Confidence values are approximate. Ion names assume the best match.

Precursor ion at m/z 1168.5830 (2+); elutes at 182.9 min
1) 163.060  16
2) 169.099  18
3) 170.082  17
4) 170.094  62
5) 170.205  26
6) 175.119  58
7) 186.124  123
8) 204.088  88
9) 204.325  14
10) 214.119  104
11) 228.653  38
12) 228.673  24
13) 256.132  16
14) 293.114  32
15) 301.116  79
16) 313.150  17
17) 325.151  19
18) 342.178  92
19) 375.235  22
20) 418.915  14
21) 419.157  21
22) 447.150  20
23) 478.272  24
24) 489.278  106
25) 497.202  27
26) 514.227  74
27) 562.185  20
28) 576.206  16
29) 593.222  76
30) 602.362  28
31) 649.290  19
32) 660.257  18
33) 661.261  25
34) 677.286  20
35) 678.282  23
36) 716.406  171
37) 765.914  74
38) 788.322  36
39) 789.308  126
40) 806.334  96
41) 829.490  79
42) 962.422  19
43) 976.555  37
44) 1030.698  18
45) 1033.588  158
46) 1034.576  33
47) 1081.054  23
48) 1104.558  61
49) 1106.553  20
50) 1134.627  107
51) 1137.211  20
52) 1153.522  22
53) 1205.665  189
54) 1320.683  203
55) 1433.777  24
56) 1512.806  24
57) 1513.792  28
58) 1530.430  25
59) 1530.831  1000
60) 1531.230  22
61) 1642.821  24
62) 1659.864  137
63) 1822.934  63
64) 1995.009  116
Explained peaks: y14 (1530.831), y12 (1320.683), y11 (1205.665), y6 (716.406), y9 (1033.588), y15 (1659.864), b7-NH3 (789.308), a2 (186.124), y10 (1134.627), y4 (489.278), b2 (214.119), b7 (806.334), b3 (342.178), y7 (829.490), internal-QGD (301.116), b5 (514.227), y14++ (765.914), y16 (1822.934), y1 (175.119), y8 (976.555), b7-H2O (788.322), internal-YE (293.114), y14-NH3 (1513.792), y5 (602.362), b5-NH3 (497.202), y14-H2O (1512.806), y13 (1433.777), y3 (375.235), b6 (677.286), b3-NH3 (325.151), b6-NH3 (660.257)
Best hit: NVQGDYEPIDATGFININSLR
Match probability: 99%
Runners-up: none in contention
Modifications: none
Molecular formula: C102H158N28O35
Matched intensity: 77%
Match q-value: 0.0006
Protein: Argininosuccinate synthase (Ass1, P16460)
Precursor neutral mass: 2335.151 Da
Order not shown by the fragments: N1-V2, G4-D5, S19-L20

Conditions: The sample was obtained from Mus musculus. The sample: material: primary hepatocytes; genotype: liver-specific Cluh knockout. Digest: trypsin. MS/MS on Q Exactive, fragmentation by HCD.